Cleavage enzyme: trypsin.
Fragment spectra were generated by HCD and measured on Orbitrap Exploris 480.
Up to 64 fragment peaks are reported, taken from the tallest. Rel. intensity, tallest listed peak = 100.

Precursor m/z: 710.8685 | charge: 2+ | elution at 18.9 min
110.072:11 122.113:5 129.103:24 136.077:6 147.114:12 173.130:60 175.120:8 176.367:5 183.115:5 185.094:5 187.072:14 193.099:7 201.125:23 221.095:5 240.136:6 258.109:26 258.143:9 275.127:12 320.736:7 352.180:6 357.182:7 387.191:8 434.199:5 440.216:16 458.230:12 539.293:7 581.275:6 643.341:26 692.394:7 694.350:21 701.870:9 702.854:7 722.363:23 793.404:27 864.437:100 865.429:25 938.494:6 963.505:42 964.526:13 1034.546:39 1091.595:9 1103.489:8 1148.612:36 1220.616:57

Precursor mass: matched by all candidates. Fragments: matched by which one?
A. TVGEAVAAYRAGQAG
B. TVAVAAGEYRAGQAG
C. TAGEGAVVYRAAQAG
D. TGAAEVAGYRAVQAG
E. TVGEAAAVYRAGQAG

A: TVGEAVAAYRAGQAG. In terms of matched b and y ions, the counts are 10 for A, 3 for B, 0 for C, 0 for D and 8 for E.

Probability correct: 99%
Assignments:
immonium Y	136.077
a2	173.130
b2-H2O	183.115
internal-GE	187.072
b2	201.125
b3-H2O	240.136
y3-NH3	258.109
b3	258.143
internal-VGEA	357.182
b4	387.191
b5-H2O	440.216
b5	458.230
b6-H2O	539.293
prec-H2O++	701.870
y7	722.363
y8	793.404
y9	864.437
y10	963.505
y11	1034.546
y13	1220.616